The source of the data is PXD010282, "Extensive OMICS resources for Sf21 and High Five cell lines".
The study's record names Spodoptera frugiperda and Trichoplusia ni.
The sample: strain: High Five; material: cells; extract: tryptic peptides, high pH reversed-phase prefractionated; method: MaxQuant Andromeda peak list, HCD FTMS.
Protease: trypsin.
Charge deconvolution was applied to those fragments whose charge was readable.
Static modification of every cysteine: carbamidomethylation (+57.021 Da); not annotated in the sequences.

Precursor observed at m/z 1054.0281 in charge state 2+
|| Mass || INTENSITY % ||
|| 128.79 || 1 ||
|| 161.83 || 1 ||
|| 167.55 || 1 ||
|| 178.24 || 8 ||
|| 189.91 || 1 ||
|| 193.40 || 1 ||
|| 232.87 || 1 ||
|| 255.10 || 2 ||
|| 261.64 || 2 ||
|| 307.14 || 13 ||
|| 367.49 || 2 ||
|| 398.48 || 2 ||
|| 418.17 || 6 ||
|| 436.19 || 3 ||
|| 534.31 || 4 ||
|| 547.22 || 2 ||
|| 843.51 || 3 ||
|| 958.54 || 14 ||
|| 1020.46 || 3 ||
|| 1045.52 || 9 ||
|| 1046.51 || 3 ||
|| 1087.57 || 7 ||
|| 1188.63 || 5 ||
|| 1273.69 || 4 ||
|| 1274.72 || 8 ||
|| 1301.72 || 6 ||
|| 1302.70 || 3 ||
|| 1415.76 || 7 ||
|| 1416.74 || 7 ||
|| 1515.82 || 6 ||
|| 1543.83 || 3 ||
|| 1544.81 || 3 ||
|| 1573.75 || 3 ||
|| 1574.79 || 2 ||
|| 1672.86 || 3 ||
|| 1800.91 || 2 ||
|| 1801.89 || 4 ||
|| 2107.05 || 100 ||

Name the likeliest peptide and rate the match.
LTYRPVIDETLNQQECK
ID confidence: high

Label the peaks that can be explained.
307.14 -> y2, 418.17 -> y3-18, 436.19 -> y3, 534.31 -> b4, 547.22 -> y4-17, 843.51 -> b7, 958.54 -> b8, 1020.46 -> y8, 1045.52 -> precursor-17^2, 1087.57 -> b9, 1188.63 -> b10, 1301.72 -> b11, 1415.76 -> b12, 1515.82 -> a13, 1543.83 -> b13, 1573.75 -> y13, 1800.91 -> b15, 2107.05 -> precursor

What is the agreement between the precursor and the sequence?
The calculated value is m/z 1054.0281, and the resulting error is 0.0 ppm.

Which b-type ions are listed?
b4, b7, b8, b9, b10, b11, b12, b13 and b15.

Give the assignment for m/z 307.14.
The peak at m/z 307.14 comes from y2, that is, the last 2 residues (CK), charge 1+.